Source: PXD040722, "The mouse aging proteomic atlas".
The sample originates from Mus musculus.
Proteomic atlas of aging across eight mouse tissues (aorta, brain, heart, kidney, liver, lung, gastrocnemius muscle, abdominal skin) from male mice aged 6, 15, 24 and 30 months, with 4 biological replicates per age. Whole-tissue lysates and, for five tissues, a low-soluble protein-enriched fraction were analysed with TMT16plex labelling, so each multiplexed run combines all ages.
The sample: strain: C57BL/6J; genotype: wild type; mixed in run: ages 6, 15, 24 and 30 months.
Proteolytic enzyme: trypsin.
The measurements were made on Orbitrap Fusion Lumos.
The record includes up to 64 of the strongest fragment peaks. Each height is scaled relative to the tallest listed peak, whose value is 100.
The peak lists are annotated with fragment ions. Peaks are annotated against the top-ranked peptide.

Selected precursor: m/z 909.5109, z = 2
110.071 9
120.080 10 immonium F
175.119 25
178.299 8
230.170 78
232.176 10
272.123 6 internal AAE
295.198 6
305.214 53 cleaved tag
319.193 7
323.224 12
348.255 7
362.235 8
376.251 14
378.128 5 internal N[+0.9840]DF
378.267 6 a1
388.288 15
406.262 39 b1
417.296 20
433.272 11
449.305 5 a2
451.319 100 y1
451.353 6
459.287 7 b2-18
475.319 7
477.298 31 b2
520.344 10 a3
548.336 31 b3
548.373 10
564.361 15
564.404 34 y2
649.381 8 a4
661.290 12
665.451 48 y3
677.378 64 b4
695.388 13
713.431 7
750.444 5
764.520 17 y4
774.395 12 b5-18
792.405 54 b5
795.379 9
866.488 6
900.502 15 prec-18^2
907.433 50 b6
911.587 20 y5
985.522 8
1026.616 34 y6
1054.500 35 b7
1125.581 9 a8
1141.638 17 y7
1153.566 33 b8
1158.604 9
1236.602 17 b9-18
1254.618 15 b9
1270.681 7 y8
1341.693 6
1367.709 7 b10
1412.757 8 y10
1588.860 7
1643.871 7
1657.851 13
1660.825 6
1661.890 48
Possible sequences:
1. [+304.2071]-TAAEN[+0.9840]DFVTLK[+304.2071]	very strong
Monoisotopic mass: 1817.0068 Da; Bond coverage: 10 of 10; Organism: Homo sapiens; Stretches of unproven order: none